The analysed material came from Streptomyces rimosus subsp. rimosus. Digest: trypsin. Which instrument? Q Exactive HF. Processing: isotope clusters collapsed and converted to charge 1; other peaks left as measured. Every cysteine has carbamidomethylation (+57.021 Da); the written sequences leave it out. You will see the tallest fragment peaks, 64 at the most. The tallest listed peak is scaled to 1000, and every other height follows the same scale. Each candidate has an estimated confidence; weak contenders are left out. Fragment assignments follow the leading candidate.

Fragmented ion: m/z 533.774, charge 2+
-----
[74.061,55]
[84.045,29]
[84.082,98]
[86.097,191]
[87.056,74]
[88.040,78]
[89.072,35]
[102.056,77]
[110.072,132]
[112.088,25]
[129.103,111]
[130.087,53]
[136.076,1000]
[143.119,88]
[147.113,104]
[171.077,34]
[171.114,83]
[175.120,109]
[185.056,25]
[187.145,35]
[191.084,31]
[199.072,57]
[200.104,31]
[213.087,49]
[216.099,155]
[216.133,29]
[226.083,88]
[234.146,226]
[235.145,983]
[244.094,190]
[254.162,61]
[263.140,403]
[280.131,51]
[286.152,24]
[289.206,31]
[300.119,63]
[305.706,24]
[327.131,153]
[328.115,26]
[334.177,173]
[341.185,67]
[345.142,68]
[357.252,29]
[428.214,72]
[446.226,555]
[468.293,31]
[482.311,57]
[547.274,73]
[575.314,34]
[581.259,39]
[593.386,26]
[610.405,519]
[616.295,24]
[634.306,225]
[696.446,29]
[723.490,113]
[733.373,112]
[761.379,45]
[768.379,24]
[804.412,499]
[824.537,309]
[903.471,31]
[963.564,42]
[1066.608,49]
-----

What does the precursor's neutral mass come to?
The m/z less the proton mass (1.00728), all multiplied by 2, is 1065.533 Da.

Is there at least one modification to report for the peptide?
None to report.

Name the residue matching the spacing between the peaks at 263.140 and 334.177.
The gap equals 71.037 and corresponds to alanine (A), which has a residue mass of 71.037.

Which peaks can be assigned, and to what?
{"147.113": "y1+", "234.146": "y2+", "446.226": "y4+", "547.274": "y5+", "634.306": "y6+", "733.373": "y7+", "804.412": "y8+", "263.140": "b2+", "334.177": "b3+", "129.103": "y1-H2O+", "130.087": "y1-NH3+", "216.133": "y2-H2O+", "428.214": "y4-H2O+", "616.295": "y6-H2O+", "235.145": "a2+", "143.119": "int(VA-CO)", "171.114": "int(VA)", "213.087": "int(PD)", "300.119": "int(PDS)", "74.061": "imm. T", "84.082": "imm. K-NH3", "88.040": "imm. D", "136.076": "imm. Y"}

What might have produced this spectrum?
YVAVSTPDSK
Estimated probability: 99%

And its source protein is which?
UDP-N-acetylglucosamine--N-acetylmuramyl-(pentapeptide) pyrophosphoryl-undecaprenol N-acetylglucosamine transferase (murG2, A0ABY3Z885), residues 140 to 149.

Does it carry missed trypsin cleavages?
The peptide contains none.